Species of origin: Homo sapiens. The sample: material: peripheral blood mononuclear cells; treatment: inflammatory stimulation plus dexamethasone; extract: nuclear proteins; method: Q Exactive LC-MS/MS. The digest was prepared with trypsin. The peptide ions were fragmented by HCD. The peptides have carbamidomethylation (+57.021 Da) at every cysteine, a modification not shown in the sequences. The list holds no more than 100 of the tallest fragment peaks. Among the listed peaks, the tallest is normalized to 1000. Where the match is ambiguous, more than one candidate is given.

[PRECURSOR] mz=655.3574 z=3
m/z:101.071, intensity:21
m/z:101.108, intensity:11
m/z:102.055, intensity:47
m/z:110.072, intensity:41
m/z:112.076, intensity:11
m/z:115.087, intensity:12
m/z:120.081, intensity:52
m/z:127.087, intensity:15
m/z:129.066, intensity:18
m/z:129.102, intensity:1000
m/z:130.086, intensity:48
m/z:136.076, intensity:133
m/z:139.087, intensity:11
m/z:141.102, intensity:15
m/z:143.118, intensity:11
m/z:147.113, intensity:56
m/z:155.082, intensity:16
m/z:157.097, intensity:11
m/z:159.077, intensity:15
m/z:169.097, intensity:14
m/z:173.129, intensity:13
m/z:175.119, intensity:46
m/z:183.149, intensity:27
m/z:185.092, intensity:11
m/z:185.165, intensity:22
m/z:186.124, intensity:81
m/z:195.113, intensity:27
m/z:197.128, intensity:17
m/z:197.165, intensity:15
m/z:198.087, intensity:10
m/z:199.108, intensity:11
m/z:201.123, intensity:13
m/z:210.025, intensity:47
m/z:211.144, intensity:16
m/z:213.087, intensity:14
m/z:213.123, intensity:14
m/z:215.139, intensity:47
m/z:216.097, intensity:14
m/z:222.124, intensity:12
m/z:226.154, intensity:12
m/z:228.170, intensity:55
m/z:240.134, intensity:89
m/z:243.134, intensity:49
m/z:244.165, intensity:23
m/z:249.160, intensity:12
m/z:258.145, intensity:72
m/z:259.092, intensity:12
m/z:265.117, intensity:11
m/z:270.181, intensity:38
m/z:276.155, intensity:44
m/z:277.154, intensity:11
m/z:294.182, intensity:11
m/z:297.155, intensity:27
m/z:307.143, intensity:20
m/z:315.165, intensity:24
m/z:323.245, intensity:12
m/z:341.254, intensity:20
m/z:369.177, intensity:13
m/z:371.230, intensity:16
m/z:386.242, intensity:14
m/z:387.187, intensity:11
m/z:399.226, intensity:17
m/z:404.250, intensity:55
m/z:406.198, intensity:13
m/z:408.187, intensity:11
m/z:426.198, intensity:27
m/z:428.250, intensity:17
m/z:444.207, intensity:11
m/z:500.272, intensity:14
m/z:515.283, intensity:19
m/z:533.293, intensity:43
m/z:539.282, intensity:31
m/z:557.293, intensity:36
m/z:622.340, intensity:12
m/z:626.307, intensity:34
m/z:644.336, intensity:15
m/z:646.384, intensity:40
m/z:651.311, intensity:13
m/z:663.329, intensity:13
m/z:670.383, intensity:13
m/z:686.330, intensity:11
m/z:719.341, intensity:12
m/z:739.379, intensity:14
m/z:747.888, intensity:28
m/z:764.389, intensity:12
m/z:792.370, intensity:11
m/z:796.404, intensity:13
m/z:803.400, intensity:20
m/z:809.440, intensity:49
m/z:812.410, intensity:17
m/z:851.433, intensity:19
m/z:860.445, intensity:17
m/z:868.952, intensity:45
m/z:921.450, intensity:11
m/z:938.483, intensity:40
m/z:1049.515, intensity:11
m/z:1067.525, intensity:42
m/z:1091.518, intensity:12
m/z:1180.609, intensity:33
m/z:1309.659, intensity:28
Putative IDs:
  VKLEGKELEEYLEKEK, secure
Formula: C88H146N20O30
Calculated monoisotopic mass: 1963.0514 Da
Mass error: -0.5 ppm
Bonds covered: 12 of 15
Ions assigned: 101.108 [immonium K], 102.055 [immonium E], 129.102 [y1-H2O], 130.086 [y1-NH3], 136.076 [immonium Y], 147.113 [y1], 211.144 [b2-NH3], 228.170 [b2], 258.145 [y2-H2O], 276.155 [y2], 297.155 [int(EGK-H2O)], 315.165 [int(EGK)], 323.245 [b3-H2O], 341.254 [b3], 369.177 [int(EKE-H2O)], 371.230 [int(KLE)], 386.242 [y3-H2O], 387.187 [int(EKE)], 404.250 [y3], 406.198 [int(EYL)], 428.250 [int(KLEG)], 444.207 [int(EGKE)], 500.272 [int(KELE)], 515.283 [y4-H2O], 533.293 [y4], 739.379 [y12-NH3++], 747.888 [y12++], 803.400 [y13-H2O++], 809.440 [y6], 812.410 [y13++], 860.445 [y14-NH3++], 868.952 [y14++], 921.450 [y7-NH3], 938.483 [y7], 1049.515 [y8-H2O], 1067.525 [y8], 1180.609 [y9], 1309.659 [y10]